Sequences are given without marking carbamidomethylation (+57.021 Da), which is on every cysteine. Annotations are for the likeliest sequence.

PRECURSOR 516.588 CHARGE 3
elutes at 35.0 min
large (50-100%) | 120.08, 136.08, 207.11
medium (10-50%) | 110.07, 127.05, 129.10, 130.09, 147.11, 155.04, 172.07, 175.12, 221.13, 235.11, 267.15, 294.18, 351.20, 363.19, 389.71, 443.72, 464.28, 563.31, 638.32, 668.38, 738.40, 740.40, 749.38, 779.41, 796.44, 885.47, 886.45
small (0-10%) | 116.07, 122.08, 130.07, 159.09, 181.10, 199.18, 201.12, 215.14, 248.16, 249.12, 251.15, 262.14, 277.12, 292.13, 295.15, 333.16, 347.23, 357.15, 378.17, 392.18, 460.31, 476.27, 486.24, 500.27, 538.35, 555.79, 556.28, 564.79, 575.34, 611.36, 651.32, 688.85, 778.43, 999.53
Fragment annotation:
147.11 y1 +K
262.14 y2 +D
363.19 y3 +T
476.27 y4 +I
563.31 y5 +S
749.38 y6 +W
886.45 y7 +H
443.72 y7^2
999.53 y8 +L
500.27 y8^2
564.79 y9^2 +E
638.32 y10^2 +F
688.85 y11^2 +T
172.07 b2 +GN
129.10 y1-H2O
130.09 y1-NH3
555.79 y9-H2O^2
556.28 y9-NH3^2
155.04 b2-NH3
378.17 TFE internal
110.07 immonium H
120.08 immonium F
159.09 immonium W
Matches:
1. GNTFELHWSITDK - 0.99
Mods: none; Molecular formula: C70H102N18O22; Theoretical neutral mass: 1546.7416 Da; Matched intensity: 39%; Order not shown by the fragments: G1-N2

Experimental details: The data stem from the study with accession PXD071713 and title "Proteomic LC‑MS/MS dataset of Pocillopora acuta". Organism of origin: Pocillopora acuta. Sample conditions: material: whole larvae (pool of 10); time: stage 4 settler. Digestion: trypsin. Peptides were fragmented with HCD and the spectra were recorded on Q Exactive HF.